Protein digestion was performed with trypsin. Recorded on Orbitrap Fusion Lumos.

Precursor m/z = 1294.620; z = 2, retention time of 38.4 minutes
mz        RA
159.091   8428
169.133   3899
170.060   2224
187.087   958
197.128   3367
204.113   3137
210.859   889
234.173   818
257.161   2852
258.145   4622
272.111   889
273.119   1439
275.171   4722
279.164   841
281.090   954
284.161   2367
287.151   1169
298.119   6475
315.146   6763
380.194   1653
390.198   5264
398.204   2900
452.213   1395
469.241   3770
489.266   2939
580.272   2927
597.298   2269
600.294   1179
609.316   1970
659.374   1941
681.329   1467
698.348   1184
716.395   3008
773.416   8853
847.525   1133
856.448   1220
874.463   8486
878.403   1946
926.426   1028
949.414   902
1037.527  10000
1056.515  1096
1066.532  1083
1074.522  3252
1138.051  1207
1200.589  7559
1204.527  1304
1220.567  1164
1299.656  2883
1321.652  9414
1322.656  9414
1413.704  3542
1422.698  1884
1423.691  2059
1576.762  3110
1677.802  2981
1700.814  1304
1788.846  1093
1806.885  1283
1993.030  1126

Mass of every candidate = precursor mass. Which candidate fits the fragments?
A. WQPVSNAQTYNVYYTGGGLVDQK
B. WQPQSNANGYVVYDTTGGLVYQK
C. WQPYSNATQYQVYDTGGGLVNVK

A fits best. Matched fragment ions of the b and y series: 14 for A, 3 for B and 1 for C.

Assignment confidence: 0.99
Peak labels: 275.171 y2 | 390.198 y3 | 489.266 y4 | 659.374 y6 | 716.395 y7 | 773.416 y8 | 874.463 y9 | 1037.527 y10 | 1200.589 y11 | 1299.656 y12 | 1413.704 y13 | 1576.762 y14 | 1677.802 y15 | 315.146 b2 | 257.161 y2-H2O | 258.145 y2-NH3 | 856.448 y9-H2O | 698.348 y13-H2O++ | 1788.846 y16-NH3 | 298.119 b2-NH3 | 287.151 a2 | 169.133 internal PV-CO | 197.128 internal PV | 273.119 internal SNA | 284.161 internal PVS | 398.204 internal PVSN | 469.241 internal PVSNA | 597.298 internal PVSNAQ | 159.091 W immonium